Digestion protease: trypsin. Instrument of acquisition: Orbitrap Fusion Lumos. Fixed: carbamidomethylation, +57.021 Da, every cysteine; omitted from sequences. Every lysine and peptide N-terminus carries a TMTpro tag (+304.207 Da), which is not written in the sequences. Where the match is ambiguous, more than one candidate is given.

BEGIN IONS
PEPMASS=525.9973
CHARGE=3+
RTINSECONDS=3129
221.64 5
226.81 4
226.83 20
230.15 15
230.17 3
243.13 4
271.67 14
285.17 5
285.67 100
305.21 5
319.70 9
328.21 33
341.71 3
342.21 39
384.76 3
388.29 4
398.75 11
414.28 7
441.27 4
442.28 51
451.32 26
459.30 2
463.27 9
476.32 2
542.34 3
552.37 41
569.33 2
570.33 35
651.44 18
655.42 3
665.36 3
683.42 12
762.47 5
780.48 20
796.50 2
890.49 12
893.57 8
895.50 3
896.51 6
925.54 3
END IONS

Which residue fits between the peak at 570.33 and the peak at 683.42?
gap=113.09; residue=leucine or isoleucine (L/I); residue mass=113.08

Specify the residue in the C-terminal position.
Lysine (K).

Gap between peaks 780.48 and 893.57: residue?
The observed gap, 113.09, agrees with the residue mass of leucine or isoleucine (L/I), 113.08.

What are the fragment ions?
451.32  y1+ +K
552.37  y2+ +T
651.44  y3+ +V
780.48  y4+ +E
893.57  y5+ +I
442.28  b1+ +H
221.64  b1++
570.33  b2+ +Q
285.67  b2++
683.42  b3+ +I
342.21  b3++
796.50  b4+ +I
398.75  b4++
925.54  b5+ +E
463.27  b5++
762.47  y4-H2O+
414.28  a1+
542.34  a2+
655.42  a3+
243.13  internal IE
305.21  tag ion

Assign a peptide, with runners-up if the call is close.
{"HQIIEVTK": "high"}

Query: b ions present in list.
b1, b2, b3, b4 and b5.

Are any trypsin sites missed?
No site was missed.